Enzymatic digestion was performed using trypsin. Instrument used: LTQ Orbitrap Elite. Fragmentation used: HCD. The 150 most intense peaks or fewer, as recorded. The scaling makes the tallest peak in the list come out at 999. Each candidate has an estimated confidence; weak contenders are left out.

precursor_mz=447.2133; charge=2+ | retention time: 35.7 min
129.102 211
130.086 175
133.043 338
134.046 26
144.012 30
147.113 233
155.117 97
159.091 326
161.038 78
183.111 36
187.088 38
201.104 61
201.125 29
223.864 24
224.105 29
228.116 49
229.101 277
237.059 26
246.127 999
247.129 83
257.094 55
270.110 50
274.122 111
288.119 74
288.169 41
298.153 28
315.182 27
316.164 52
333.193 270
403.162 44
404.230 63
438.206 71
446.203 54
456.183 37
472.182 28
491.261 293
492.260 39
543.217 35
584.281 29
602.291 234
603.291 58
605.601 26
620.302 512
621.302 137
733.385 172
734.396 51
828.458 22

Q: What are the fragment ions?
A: 147.113 (y(1) +K), 333.193 (y(2) +W), 404.230 (y(3) +A), 491.261 (y(4) +S), 620.302 (y(5) +E), 733.385 (y(6) +L), 274.122 (b(2) +C[Carbamidomethyl]L), 403.162 (b(3) +E), 129.102 (y(1)-18), 130.086 (y(1)-17), 315.182 (y(2)-18), 316.164 (y(2)-17), 602.291 (y(5)-18), 472.182 (b(4)-18), 543.217 (b(5)-18), 133.043 (a(1)), 246.127 (a(2)), 438.206 (prec-18^2), 270.110 (internal ESA-18), 288.119 (internal ESA), 159.091 (imm. W), 134.046 (a(1) 13C), 247.129 (a(2) 13C), 492.260 (y(4) 13C), 603.291 (y(5)-18 13C), 621.302 (y(5) 13C)

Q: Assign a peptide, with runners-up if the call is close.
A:
1. C[Carbamidomethyl]LESAWK, high

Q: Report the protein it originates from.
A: Alpha-2-macroglobulin (A2M, P01023), residues 1127 to 1133.

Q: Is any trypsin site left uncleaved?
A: No site was missed.

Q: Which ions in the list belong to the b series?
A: b2 and b3.

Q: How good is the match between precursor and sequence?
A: Theory gives m/z 447.2129; the error is then +0.8 ppm.